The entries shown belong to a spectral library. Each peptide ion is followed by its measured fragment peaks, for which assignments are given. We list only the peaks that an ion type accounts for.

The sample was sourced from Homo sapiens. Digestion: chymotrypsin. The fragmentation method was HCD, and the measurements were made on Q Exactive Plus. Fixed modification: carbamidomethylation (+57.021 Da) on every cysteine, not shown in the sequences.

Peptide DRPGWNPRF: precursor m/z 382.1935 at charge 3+
120.081 591 imm(F)
159.091 582 imm(W)
166.086 260 y1
205.097 126 b4-17^2
210.123 118 y3^2
255.108 308 b2-17
272.137 276 b2
402.213 84 y3-17
419.239 999 y3
426.208 544 b4
516.255 72 y4-17
533.281 270 y4
584.292 101 a5
612.286 204 b5
Confidence in the match: 0.99

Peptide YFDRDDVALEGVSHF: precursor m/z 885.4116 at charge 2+
110.072 999 imm(H)
120.081 43 imm(F)
136.076 79 imm(Y)
197.103 142 internal SH-28
207.087 45 internal SH-18
225.098 392 internal SH
244.130 24 internal GVS
283.144 56 a2
285.134 124 y2-18
300.155 27 internal LEG
303.145 811 y2
372.166 83 y3-18
381.187 35 internal GVSH
390.177 598 y3
489.245 48 y4
491.717 25 b8^2
528.253 27 y5-18
546.267 282 y5
548.259 29 b9^2
582.266 35 b4
612.779 39 b10^2
641.291 90 b11^2
657.298 48 y6-18
672.830 103 y12^2
675.310 121 y6
697.293 58 b5
725.334 31 b13-18^2
734.339 29 b13^2
788.393 79 y7
793.865 165 b14-18^2
802.870 159 b14^2
812.319 235 b6
859.429 87 y8
876.405 173 p-18^2
911.388 112 b7
958.501 69 y9
982.426 191 b8
1067.516 52 a9
1073.530 25 y10
1095.510 210 b9
1196.557 42 a10
1224.553 288 b10
1281.575 222 b11
1352.649 255 a12
1380.644 386 b12
1439.681 96 a13
1449.666 232 b13-18
1467.676 431 b13
Confidence in the match: 0.98

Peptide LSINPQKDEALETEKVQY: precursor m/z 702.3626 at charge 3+
101.071 143 imm(Q)
102.055 240 imm(E)
136.075 634 imm(Y)
173.128 518 a2
182.081 999 y1
183.113 209 b2-18
200.139 122 internal IN-28
201.123 804 b2
215.139 136 internal LE-28
226.118 319 internal PQ
228.134 740 internal IN
243.133 213 internal LE
292.128 487 y2-18
293.111 366 y2-17
296.196 567 b3-18
310.139 283 y2
315.166 306 internal SIN
354.213 284 internal PQK
359.192 186 internal TEK
428.250 463 b4
458.260 418 internal TEKV
469.240 151 internal PQKD
488.235 126 internal ETEK
513.266 212 b9^2
537.300 417 y4
548.784 206 b10^2
598.281 159 internal PQKDE
666.344 314 y5
669.319 599 internal PQKDEA
750.368 130 y6-17
767.392 719 y6
830.415 173 y14-18^2
839.417 537 y14^2
878.420 282 y7-18
879.425 283 y7-18 isotope
887.933 119 y15-17^2
896.438 996 y7
1009.516 218 y8
1025.521 312 b9
1080.554 130 y9
1096.560 776 b10
1209.648 123 b11
Confidence in the match: 0.99

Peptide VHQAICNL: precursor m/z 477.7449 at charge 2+
101.072 171 imm(Q)
110.071 686 imm(H)
132.102 375 y1
133.043 660 imm(C(cam))
229.118 254 y2-17
237.135 478 b2
246.145 200 y2
313.186 163 internal QAI
365.193 504 b3
389.145 241 y3-17
436.230 999 b4
521.321 155 a5
549.314 973 b5
709.345 228 b6
823.391 592 b7
Confidence in the match: 0.99

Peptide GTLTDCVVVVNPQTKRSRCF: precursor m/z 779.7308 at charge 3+
141.066 36 b2-18
159.077 68 b2
187.143 61 internal TL-28
197.129 35 internal TL-18
215.138 69 internal TL
254.149 213 b3-18
272.161 32 b3
330.164 34 internal LTD
355.198 38 b4-18
373.207 63 b4
377.109 34 internal TDC
470.223 41 b5-18
488.237 31 b5
590.307 80 y9^2
630.260 31 b6-18
638.817 30 y10-17^2
647.328 125 y10^2
696.861 272 y11^2
746.394 443 y12^2
774.060 56 p-17^3
787.411 54 y13-17^2
795.929 999 y13^2
845.463 431 y14^2
925.478 481 y15^2
974.481 36 y16-17^2
982.991 526 y16^2
1033.518 524 y17^2
1090.060 58 y18^2
1090.563 85 y18^2 isotope
Confidence in the match: 0.99

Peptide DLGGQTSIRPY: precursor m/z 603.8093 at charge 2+
101.071 73 imm(Q)
115.050 55 internal GG
136.075 56 imm(Y)
182.081 51 y1
186.087 29 internal GQ
201.123 999 a2
229.118 260 b2
243.108 53 internal GGQ
268.127 26 b3-18
279.133 207 y2
286.139 94 b3
343.160 69 b4
357.223 28 internal SIR
360.188 34 y6-17^2
423.725 59 y7-18^2
435.233 196 y3
471.215 27 b5
480.748 41 y9-18^2
548.318 106 y4
635.350 243 y5
718.384 27 y6-18
736.396 491 y6
864.454 115 y7
921.475 146 y8
928.476 106 b9
961.466 92 y9-17
978.498 586 y9
Confidence in the match: 0.99